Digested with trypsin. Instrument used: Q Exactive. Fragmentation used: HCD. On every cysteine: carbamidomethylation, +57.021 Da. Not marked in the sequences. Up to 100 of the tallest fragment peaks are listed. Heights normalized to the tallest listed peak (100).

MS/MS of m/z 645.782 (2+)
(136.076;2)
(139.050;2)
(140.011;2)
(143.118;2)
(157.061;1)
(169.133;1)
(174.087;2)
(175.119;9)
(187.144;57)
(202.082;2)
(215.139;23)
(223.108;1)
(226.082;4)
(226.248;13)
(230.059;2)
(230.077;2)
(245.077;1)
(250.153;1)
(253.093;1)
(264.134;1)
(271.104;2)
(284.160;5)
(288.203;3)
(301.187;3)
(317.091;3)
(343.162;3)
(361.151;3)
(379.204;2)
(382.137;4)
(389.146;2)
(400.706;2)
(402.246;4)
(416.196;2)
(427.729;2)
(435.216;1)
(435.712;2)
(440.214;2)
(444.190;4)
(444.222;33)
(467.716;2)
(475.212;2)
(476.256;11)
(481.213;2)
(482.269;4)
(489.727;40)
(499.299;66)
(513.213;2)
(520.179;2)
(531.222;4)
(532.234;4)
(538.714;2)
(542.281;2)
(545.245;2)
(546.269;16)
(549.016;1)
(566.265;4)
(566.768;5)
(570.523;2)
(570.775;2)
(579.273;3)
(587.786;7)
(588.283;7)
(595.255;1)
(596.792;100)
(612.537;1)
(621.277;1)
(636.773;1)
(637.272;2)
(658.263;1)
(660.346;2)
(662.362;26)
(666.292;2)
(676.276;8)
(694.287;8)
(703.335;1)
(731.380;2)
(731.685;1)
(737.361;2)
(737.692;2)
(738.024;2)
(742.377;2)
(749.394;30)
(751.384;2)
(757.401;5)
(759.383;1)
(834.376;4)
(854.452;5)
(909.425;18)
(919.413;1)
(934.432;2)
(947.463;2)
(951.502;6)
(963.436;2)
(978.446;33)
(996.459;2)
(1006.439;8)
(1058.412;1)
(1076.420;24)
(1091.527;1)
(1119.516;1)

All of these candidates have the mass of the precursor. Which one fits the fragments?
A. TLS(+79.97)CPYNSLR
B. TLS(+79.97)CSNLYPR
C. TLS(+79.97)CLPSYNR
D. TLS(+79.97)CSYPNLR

Selected: D, TLS(+79.97)CSYPNLR.

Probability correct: 99%
Fragment matches:
136.08 immonium Y
175.12 y1
187.14 a2
215.14 b2
284.16 b3-98
288.20 y2
382.14 b3
402.25 y3
444.19 b4-98
482.27 y4-17
489.73 y8-98^2
499.30 y4
531.22 b5-98
538.71 y8^2
546.27 y9-98^2
595.26 y9^2
596.79 prec-98^2
636.77 prec-18^2
637.27 prec-17^2
662.36 y5
694.29 b6-98
731.38 y6-18
749.39 y6
909.43 y7
978.45 y8-98
1058.41 y8-18
1076.42 y8
1091.53 y9-98